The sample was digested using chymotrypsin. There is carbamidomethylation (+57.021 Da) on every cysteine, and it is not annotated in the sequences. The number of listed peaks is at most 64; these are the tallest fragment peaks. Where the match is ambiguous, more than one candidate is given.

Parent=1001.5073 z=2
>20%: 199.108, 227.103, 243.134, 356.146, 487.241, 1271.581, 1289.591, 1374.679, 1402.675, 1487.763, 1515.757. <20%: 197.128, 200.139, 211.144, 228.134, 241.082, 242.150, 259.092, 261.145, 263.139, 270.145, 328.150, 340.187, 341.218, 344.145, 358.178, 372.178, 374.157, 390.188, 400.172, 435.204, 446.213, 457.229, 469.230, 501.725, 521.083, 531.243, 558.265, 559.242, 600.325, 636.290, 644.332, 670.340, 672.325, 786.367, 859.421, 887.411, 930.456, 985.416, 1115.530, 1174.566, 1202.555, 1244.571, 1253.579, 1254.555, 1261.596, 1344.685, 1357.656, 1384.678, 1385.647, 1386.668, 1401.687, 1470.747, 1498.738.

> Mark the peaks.
internal PE-CO at 199.108, internal IN-CO at 200.139, internal LP at 211.144, internal PE at 227.103, internal IN at 228.134, internal EE-H2O at 241.082, y_2-H2O at 243.134, internal EE at 259.092, y_2 at 261.145, internal LPE at 340.187, internal PEE at 356.146, y_3-H2O at 372.178, y_3 at 390.188, y_4-H2O at 469.230, y_4 at 487.241, b_8^2 at 501.725, a_4 at 531.243, b_9^2 at 558.265, b_4 at 559.242, y_5 at 600.325, b_11-H2O^2 at 636.290, a_5 at 644.332, b_5 at 672.325, b_6 at 786.367, a_7 at 859.421, b_7 at 887.411, b_8-NH3 at 985.416, b_9 at 1115.530, a_10 at 1174.566, b_10 at 1202.555, a_11 at 1261.596, b_11-H2O at 1271.581, b_11 at 1289.591, a_12 at 1374.679, b_12-NH3 at 1385.647, b_12 at 1402.675, a_13 at 1487.763, b_13-NH3 at 1498.738, b_13 at 1515.757

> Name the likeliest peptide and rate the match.
RQNCINTDLSSILPEEL - 0.90

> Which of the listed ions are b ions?
b4, b5, b6, b7, b8, b9, b10, b11, b12 and b13.

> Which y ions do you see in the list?
y2, y3, y4 and y5.

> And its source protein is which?
Nop domain-containing protein (nol-58, O45012), residues 212 to 228.